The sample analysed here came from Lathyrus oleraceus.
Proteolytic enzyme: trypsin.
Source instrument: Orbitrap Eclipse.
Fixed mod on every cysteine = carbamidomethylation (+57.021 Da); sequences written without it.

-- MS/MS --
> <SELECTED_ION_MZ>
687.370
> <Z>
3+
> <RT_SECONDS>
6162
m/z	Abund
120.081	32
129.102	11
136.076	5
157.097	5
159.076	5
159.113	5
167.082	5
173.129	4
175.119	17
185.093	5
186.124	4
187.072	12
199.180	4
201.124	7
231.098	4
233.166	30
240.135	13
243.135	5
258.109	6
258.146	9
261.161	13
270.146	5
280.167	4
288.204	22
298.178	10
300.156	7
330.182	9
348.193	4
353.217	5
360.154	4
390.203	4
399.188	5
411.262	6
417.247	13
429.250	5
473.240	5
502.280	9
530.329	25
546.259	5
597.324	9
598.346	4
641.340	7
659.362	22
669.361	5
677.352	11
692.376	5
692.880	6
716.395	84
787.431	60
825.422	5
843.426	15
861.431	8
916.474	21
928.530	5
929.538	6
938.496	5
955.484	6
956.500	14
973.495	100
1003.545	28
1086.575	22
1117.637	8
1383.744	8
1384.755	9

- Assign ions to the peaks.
  175.119 y1 +R | 288.204 y2 +I | 417.247 y3 +E | 530.329 y4 +L | 716.395 y6 +GE | 787.431 y7 +A | 916.474 y8 +E | 973.495 y9 +G | 1086.575 y10 +L | 1383.744 y13 +PSL | 692.376 y13++ | 261.161 b2 +FL | 348.193 b3 +S | 677.352 b6 +VTE | 861.431 b8 +PS | 955.484 y9-H2O | 330.182 b3-H2O | 429.250 b4-H2O | 843.426 b8-H2O | 956.500 b9-H2O | 233.166 a2 | 157.097 int. PS-CO | 159.076 int. GE-CO | 167.082 int. PS-H2O | 173.129 int. LS-CO | 185.093 int. PS | 187.072 int. GE | 201.124 int. LS | 231.098 int. TE | 243.135 int. EL | 258.109 int. GEA | 280.167 int. PSL-H2O | 298.178 int. PSL | 300.156 int. LGE | 411.262 int. PSLL | 597.324 int. PSLLGE | 120.081 F immonium | 692.880 y13++ iso1 | 1384.755 y13 iso1

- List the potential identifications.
  FLSVTEPSLLGEAGELEIR - near certain

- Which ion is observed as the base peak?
  Peak at m/z 973.495, assigned y9: the last 9 residues (GEAGELEIR), charge 1+.

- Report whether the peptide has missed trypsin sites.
  No site was missed.